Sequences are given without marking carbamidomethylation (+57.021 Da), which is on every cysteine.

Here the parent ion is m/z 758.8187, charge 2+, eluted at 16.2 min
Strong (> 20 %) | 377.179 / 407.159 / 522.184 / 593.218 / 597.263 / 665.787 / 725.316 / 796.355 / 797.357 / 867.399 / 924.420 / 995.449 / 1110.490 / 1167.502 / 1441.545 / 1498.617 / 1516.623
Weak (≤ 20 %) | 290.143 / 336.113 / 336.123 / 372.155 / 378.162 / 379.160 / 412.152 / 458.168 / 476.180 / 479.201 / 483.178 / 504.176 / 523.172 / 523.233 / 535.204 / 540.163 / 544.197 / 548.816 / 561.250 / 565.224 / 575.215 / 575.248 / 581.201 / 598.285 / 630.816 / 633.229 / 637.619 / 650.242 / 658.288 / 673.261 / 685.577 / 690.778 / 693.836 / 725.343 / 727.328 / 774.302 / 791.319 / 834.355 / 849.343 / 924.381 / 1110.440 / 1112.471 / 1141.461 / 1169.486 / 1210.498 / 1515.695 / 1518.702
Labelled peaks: y2 +DR = 290.143, y3 +S = 377.179, y5 +GY = 597.263, y6 +Q = 725.316, y7 +A = 796.355, y8 +A = 867.399, y9 +G = 924.420, y10 +A = 995.449, y11 +D = 1110.490, y12 +G = 1167.502, y13++ +Y = 665.787, b4 = 407.159, b5 +D = 522.184, b6 +A = 593.218, b7 +G = 650.242, y12-H2O++ = 575.248, b5-H2O = 504.176, b6-H2O = 575.215, b9-H2O = 774.302, a4 = 379.160, a6 = 565.224, p = 1516.623, y7 iso1 = 797.357
Top candidate: ADYGDAGAAQGYSDR (0.99)
Theoretical neutral mass: 1515.6226 Da
Intensity explained: 63%
Backbone bonds with an ion: 11 of 14
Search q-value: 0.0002
Protein's organism: Caulobacter vibrioides
Precursor neutral mass: 1515.623 Da
Cleavage: one end was not made by the enzyme

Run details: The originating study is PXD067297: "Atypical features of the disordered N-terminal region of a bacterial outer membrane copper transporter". The sample was prepared from Caulobacter vibrioides NA1000. The sample: strain: NA1000; medium: PYE. The peptides come from proteins digested with trypsin. Run on timsTOF Pro.